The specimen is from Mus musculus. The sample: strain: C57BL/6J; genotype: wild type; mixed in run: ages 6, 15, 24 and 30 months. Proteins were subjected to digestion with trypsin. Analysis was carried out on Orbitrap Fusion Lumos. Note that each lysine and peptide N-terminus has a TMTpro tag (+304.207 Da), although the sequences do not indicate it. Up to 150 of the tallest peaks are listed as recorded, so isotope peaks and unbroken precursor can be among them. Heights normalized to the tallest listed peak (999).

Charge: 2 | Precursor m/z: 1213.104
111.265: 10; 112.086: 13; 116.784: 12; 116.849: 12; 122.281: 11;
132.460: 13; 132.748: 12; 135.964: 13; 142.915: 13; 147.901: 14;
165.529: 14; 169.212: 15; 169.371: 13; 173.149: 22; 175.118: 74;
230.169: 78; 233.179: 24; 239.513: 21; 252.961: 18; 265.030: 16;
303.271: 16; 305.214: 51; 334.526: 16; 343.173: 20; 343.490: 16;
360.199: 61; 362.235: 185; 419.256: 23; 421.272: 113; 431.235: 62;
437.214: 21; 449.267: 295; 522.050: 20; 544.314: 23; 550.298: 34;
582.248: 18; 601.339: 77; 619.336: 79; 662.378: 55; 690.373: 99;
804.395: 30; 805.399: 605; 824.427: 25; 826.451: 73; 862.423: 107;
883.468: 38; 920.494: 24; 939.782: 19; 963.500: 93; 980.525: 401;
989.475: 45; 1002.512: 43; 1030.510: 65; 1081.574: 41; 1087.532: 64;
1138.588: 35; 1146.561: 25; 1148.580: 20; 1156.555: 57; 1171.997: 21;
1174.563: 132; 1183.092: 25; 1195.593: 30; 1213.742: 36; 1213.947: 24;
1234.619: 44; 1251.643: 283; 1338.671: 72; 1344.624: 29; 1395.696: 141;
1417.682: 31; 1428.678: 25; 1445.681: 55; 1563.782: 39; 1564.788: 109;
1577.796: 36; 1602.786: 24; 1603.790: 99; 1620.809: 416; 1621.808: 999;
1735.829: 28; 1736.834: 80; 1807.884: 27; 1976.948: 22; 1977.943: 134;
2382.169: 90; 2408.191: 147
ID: GSP(ox)GADGPAGSP(ox)GTPGPQGIAGQR
Probability: 75%
Observed mass: 2424.193 Da
Assignments: 112.086 -> R-NH3 immonium; 175.118 -> y1; 305.214 -> whole tag; 343.173 -> y3-NH3; 360.199 -> y3; 362.235 -> b1; 421.272 -> a2; 431.235 -> y4; 437.214 -> internal PGPQG; 449.267 -> b2; 544.314 -> y5; 550.298 -> internal PGPQGI; 601.339 -> y6; 619.336 -> b4; 662.378 -> a5; 690.373 -> b5; 805.399 -> b6; 826.451 -> y8; 862.423 -> b7; 883.468 -> y9; 963.500 -> y10-NH3; 980.525 -> y10; 1002.512 -> a9; 1030.510 -> b9; 1081.574 -> y11; 1087.532 -> b10; 1138.588 -> y12; 1146.561 -> a11; 1156.555 -> b11-H2O; 1174.563 -> b11; 1234.619 -> y13-NH3; 1251.643 -> y13; 1338.671 -> y14; 1344.624 -> b13; 1395.696 -> y15; 1417.682 -> a14; 1445.681 -> b14; 1563.782 -> y17; 1602.786 -> y18-H2O; 1603.790 -> y18-NH3; 1620.809 -> y18; 1735.829 -> y19; 1976.948 -> y22; 1977.943 -> b20-NH3